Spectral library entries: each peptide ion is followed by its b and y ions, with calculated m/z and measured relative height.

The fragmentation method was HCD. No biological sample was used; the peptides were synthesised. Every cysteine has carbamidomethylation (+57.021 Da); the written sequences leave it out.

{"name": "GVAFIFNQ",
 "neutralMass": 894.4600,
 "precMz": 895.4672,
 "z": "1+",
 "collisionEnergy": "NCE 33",
 "peaks": [[228.134,1.000,"b3"],[375.203,0.820,"b4"],[261.119,0.460,"y2"],[147.076,0.270,"y1"],[488.287,0.250,"b5"],[408.188,0.220,"y3"],[157.097,0.110,"b2"],[668.340,0.040,"y5"]]}

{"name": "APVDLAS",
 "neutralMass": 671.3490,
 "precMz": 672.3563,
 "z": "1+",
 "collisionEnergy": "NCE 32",
 "peaks": [[383.193,1.000,"b4"],[496.277,0.710,"b5"],[169.097,0.320,"b2"],[567.314,0.290,"b6"],[268.166,0.240,"b3"],[601.319,0.080,"y6"],[177.087,0.070,"y2"],[405.198,0.060,"y4"]]}

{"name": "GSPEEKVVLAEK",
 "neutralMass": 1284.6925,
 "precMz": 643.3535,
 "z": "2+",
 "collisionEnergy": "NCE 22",
 "peaks": [[571.327,1.000,"y10 2+"],[147.113,0.050,"y1"],[347.193,0.050,"y3"],[658.413,0.050,"y6"],[786.508,0.050,"y7"],[1139.594,0.050,"b11"],[276.155,0.040,"y2"],[500.199,0.040,"b5"],[826.430,0.040,"b8"],[915.551,0.040,"y8"],[460.277,0.030,"y4"],[559.345,0.030,"y5"],[939.515,0.030,"b9"],[1010.552,0.030,"b10"],[371.156,0.020,"b4"],[727.362,0.020,"b7"],[614.843,0.010,"y11 2+"],[1044.594,0.010,"y9"]]}

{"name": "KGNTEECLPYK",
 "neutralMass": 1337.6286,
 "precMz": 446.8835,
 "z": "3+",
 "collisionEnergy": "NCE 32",
 "peaks": [[407.229,1.000,"y3"],[310.176,0.250,"y2"],[147.113,0.210,"y1"],[680.344,0.170,"y5"],[530.257,0.160,"b5"],[809.386,0.150,"y6"],[520.313,0.140,"y4"],[659.299,0.140,"b6"],[819.330,0.140,"b7"],[401.214,0.130,"b4"],[204.118,0.080,"y3 2+"],[300.167,0.060,"b3"],[186.124,0.020,"b2"]]}

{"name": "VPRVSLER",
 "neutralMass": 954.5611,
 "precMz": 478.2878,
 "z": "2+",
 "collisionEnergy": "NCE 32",
 "peaks": [[175.119,1.000,"y1"],[781.457,0.860,"b7"],[428.754,0.546,"y7 2+"],[603.346,0.407,"y5"],[652.414,0.209,"b6"],[504.278,0.174,"y4"],[380.227,0.163,"y6 2+"],[353.230,0.116,"b3"],[197.128,0.093,"b2"],[539.330,0.093,"b5"]]}

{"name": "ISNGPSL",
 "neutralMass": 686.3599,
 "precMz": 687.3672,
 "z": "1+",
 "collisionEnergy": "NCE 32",
 "peaks": [[316.187,1.000,"y3"],[373.208,0.460,"y4"],[574.283,0.300,"y6"],[469.241,0.170,"b5"],[487.251,0.160,"y5"],[201.123,0.140,"b2"],[556.273,0.130,"b6"],[372.188,0.110,"b4"],[219.134,0.090,"y2"]]}